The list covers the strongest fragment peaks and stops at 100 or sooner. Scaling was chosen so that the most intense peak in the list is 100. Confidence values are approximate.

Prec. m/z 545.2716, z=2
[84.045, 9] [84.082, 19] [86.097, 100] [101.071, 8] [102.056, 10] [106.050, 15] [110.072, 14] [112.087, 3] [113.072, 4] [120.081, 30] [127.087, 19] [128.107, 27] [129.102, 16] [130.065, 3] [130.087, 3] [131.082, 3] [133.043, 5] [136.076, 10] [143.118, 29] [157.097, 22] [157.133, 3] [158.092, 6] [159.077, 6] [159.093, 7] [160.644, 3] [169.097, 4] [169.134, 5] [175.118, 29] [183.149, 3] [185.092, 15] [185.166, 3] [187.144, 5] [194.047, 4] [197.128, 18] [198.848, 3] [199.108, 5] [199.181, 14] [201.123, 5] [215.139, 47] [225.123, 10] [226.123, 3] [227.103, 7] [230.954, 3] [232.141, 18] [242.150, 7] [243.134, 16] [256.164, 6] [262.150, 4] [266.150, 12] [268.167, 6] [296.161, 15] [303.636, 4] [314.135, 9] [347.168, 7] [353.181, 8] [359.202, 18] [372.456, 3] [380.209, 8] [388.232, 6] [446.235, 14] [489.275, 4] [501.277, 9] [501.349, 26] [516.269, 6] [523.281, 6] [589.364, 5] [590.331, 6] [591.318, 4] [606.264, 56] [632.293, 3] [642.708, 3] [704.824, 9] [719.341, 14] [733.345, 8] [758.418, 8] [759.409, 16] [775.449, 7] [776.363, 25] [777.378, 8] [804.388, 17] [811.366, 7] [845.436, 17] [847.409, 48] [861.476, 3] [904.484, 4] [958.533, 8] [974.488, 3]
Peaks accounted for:
- 175.118: y(1)
- 232.141: y(2)
- 347.168: y(3)
- 446.235: y(4)
- 606.264: y(5)
- 303.636: y(5)++
- 719.341: y(6)
- 776.363: y(7)
- 847.409: y(8)
- 243.134: b(2)
- 158.092: y(1)-NH3
- 225.123: b(2)-H2O
- 296.161: b(3)-H2O
- 353.181: b(4)-H2O
- 102.056: a(1)
- 215.139: a(2)
- 242.150: int(LAG)
- 84.045: immonium E-H2O
- 86.097: immonium L/I
- 112.087: immonium R-NH3
- 133.043: immonium C(cam)
First choice: ELAGLC[Carbamidomethyl]VDGR (secure)
Mods: carbamidomethylation on C6
Formula: C44H76N14O16S
Monoisotopic mass: 1088.5284 Da
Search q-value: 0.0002
Protein: Probable FAD-dependent oxidoreductase PA4991 (PA4991, Q9HUH4)
Precursor neutral mass: 1088.529 Da

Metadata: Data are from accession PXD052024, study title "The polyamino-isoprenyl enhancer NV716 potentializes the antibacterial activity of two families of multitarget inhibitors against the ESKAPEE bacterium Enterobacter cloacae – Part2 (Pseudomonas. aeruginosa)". The sample was taken from Pseudomonas aeruginosa BWHPSA046. Sample details: strain: PAO1; material: total cell lysate; extract: streptavidin enrichment of desthiobiotin-clicked proteins. The peptides result from digestion with trypsin. What were the spectra measured on? Q Exactive Plus. Fragment peaks have been charge-reduced to 1+ wherever their charge could be determined.